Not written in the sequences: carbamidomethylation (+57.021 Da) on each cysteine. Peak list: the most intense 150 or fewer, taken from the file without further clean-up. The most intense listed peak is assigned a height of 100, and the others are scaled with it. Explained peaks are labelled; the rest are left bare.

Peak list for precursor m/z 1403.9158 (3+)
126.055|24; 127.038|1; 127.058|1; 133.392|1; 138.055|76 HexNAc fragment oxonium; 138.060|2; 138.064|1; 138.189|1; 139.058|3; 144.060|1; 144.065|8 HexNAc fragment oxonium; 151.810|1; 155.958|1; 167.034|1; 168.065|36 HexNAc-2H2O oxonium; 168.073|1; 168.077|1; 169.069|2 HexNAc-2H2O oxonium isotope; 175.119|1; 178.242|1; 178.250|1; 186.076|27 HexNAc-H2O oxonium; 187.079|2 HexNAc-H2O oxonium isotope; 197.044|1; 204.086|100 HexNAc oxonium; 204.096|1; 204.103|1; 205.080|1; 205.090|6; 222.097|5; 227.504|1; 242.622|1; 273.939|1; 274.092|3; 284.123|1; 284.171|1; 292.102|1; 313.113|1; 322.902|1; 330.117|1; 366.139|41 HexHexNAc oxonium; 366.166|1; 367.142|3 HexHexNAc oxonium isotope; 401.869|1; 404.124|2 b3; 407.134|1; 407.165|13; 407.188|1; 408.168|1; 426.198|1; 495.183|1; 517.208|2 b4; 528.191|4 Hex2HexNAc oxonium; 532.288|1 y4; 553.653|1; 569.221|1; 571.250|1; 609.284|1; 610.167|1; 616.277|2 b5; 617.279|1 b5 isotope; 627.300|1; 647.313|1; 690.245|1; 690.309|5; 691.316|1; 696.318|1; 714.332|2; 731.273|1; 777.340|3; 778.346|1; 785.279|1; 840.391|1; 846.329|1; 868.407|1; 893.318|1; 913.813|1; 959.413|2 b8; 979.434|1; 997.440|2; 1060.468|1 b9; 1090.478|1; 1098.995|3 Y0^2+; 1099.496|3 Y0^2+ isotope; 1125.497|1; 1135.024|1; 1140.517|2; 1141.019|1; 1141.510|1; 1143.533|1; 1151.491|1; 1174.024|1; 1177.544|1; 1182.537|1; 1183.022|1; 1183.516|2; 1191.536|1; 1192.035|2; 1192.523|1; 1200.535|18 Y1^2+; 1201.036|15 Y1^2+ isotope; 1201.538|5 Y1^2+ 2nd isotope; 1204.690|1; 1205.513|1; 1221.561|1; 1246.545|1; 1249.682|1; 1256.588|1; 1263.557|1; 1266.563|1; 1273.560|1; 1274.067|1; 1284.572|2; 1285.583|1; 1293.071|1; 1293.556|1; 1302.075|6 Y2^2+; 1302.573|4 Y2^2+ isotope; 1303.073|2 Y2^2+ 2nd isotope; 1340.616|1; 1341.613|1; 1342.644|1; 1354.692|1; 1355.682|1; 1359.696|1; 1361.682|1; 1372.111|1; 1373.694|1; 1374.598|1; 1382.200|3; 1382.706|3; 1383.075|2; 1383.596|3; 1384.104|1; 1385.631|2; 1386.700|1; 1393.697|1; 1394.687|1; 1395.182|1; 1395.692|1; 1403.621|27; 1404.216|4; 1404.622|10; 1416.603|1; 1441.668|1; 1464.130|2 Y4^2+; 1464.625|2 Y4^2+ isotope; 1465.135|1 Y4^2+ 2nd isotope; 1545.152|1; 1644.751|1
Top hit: DQCIVDDITYNVNDTFHK plus an N-glycan near 2013 Da; its composition is open
Match probability: 90%

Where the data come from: The material is from Homo sapiens. Digested with trypsin. Peptides were fragmented with HCD and the spectra were recorded on Orbitrap Fusion Lumos.